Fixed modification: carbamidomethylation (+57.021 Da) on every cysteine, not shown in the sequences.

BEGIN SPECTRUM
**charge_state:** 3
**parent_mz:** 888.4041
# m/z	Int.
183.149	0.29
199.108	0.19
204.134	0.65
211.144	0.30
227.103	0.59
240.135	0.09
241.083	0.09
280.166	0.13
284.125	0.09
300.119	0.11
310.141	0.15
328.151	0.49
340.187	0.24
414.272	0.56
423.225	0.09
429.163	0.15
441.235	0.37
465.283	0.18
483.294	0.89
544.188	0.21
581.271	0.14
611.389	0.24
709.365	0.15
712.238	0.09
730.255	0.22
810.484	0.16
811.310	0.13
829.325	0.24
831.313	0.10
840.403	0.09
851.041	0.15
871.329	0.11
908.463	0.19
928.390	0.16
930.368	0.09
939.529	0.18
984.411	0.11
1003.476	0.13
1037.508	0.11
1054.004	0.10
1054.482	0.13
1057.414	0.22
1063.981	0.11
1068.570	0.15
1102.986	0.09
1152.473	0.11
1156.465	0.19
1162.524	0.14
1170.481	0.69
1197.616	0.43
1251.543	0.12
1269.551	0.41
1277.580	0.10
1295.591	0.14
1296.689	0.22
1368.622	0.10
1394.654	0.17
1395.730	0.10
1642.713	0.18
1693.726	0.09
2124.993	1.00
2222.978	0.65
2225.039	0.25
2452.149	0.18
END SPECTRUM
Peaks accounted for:
m/z 204.13: y2
m/z 414.27: y4
m/z 581.27: y5
m/z 709.37: y6
m/z 908.46: y8
m/z 1037.51: y9
m/z 1295.59: y11
m/z 1394.65: y12
m/z 840.40: y15++
m/z 2222.98: y20
m/z 1162.52: y21++
m/z 211.14: b2
m/z 340.19: b3
m/z 441.24: b4
m/z 984.41: b9
m/z 1170.48: b11
m/z 1269.55: b12
m/z 1368.62: b13
m/z 483.29: y5-H3PO4
m/z 611.39: y6-H3PO4
m/z 810.48: y8-H3PO4
m/z 939.53: y9-H3PO4
m/z 1068.57: y10-H3PO4
m/z 1197.62: y11-H3PO4
m/z 1277.58: y11-H2O
m/z 1296.69: y12-H3PO4
m/z 2124.99: y20-H3PO4
m/z 1102.99: y20-H2O++
m/z 2452.15: y23-H3PO4
m/z 423.23: b4-H2O
m/z 1152.47: b11-H2O
m/z 1251.54: b12-H2O
m/z 183.15: a2
m/z 199.11: int(TP)
m/z 227.10: int(PE)
m/z 300.12: int(PSD)
m/z 310.14: int(PET-H2O)
m/z 328.15: int(PET)
m/z 429.16: int(PSDE)
m/z 544.19: int(PSDED)
Candidates:
- LPETPSDEDGEVVEEEAQKS[+79.9663]PIGK (prob. 85%)
- something else (prob. 15%)
Bond coverage: 13 of 23
Source protein: Nucleoporin NUP159 (NUP159, P40477)
Protein positions: 800-823
Taxon: Saccharomyces cerevisiae
Stretches of unproven order: L1-P2, P5-D9, G10-E11, A17-Q18, P21-I22, G23-K24

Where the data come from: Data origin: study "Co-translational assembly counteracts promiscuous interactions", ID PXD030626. Sample origin: Saccharomyces cerevisiae. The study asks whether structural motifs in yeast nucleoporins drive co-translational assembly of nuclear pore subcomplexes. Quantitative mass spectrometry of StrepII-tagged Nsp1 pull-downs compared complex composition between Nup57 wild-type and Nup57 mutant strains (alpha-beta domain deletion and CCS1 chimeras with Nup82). Conditions of this sample: material: affinity pull-down eluate. Digestion enzyme: trypsin. Mass spectrometer used: Orbitrap Fusion Lumos. The software merged each recognised isotope cluster into one peak at charge 1.